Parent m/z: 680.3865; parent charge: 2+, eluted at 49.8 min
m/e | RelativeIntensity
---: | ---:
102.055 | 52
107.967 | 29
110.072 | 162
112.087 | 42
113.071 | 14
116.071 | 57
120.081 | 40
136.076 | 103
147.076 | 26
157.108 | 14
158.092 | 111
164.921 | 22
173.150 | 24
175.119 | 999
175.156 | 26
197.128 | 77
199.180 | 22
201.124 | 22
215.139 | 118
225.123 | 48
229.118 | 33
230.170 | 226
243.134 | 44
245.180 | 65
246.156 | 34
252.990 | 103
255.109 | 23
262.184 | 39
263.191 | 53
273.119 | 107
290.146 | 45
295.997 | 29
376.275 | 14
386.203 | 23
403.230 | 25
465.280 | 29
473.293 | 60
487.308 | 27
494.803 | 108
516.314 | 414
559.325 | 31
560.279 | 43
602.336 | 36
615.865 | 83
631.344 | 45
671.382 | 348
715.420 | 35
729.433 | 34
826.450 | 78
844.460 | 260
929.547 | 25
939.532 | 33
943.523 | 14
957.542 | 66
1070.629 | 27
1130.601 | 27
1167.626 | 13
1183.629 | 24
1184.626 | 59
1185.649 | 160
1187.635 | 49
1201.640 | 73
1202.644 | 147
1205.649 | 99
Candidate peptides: {"ELEK[+229.1629]DLIDR": "firm"}
PTMs: a TMT 6/10/11-plex tag on K4; Calculated mass: 1358.7608 Da; Error: -1.8 ppm; Explained intensity: 71%; Observed mass: 1358.758 Da
Ions assigned: 102.055 is a1; 112.087 is R-NH3 immonium; 157.108 is y1-H2O; 158.092 is y1-NH3; 175.119 is y1; 201.124 is int(DL-CO); 215.139 is a2; 225.123 is b2-H2O; 229.118 is int(DL); 230.170 is intact tag; 243.134 is b2; 273.119 is y2-NH3; 290.146 is y2; 386.203 is y3-NH3; 403.230 is y3; 473.293 is int(K[+229.1629]D); 487.308 is int(EK[+229.1629]); 494.803 is y6++; 516.314 is y4; 559.325 is y7++; 602.336 is int(EK[+229.1629]D); 615.865 is y8++; 631.344 is y5; 671.382 is precursor-H2O++; 715.420 is int(LEK[+229.1629]D); 729.433 is b4; 826.450 is b5-H2O; 844.460 is b5; 929.547 is a6; 939.532 is b6-H2O; 957.542 is b6; 1070.629 is b7; 1185.649 is b8

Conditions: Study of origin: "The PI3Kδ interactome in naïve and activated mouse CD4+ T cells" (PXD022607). Taxonomy: Mus musculus. Recorded for this sample: material: CD4+ T cell blasts; extract: streptavidin affinity purification; mixed: p110δ-AviTag vs control pull-down, unstimulated vs TCR-stimulated. The protease used was trypsin. The spectra come from Q Exactive Plus, and fragmentation was by HCD.